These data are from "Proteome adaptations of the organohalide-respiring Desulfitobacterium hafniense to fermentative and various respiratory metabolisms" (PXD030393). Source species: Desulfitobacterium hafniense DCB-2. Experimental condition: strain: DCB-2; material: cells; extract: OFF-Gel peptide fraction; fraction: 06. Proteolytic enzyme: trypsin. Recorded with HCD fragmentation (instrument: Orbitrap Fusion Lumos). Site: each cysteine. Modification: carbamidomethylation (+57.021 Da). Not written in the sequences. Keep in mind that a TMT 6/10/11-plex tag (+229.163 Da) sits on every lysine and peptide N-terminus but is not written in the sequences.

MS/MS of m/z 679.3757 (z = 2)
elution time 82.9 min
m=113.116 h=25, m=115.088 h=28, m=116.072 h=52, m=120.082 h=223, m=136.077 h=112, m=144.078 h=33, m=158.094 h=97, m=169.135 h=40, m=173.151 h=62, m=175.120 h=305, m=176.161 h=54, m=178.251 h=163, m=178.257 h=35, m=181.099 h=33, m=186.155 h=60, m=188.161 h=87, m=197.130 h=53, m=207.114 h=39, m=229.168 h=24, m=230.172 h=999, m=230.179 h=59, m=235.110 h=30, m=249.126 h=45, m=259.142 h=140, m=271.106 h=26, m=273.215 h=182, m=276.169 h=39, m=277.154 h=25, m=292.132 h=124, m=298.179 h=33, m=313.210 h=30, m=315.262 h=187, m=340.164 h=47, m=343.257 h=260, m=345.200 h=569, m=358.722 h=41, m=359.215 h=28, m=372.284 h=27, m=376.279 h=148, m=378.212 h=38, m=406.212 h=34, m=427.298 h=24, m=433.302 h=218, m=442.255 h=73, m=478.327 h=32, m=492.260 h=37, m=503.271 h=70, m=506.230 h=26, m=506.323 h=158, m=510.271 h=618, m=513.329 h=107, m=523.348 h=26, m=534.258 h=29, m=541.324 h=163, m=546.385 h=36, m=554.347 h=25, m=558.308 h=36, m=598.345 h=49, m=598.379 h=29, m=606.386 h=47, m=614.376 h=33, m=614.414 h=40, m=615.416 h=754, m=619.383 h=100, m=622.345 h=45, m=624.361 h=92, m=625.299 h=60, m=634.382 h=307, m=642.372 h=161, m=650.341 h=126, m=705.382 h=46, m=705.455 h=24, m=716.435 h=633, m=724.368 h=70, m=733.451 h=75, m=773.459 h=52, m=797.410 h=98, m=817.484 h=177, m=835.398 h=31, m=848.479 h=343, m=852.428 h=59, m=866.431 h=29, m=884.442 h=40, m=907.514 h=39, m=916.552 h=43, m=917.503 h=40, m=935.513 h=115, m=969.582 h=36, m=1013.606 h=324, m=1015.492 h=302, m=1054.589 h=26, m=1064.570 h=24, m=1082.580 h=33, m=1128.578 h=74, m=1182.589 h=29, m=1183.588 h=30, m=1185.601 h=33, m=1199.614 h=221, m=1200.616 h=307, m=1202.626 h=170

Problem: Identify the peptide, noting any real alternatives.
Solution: IYQVDSFTR (99%)

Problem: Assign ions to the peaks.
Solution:
120.082	Imm-F
136.077	Imm-Y
158.094	y1-NH3+
175.120	y1+
230.172	tag ion
259.142	y2-NH3+
276.169	y2+
315.262	a1+
343.257	b1+
406.212	y3-NH3+
478.327	a2+
492.260	y4-H2O+
506.230	YQVD internal
506.323	b2+
510.271	y4+
606.386	a3+
625.299	y5+
634.382	b3+
705.455	a4+
724.368	y6+
733.451	b4+
835.398	y7-NH3+
848.479	b5+
852.428	y7+
907.514	a6+
917.503	b6-H2O+
935.513	b6+
1015.492	y8+
1054.589	a7+
1064.570	b7-H2O+
1082.580	b7+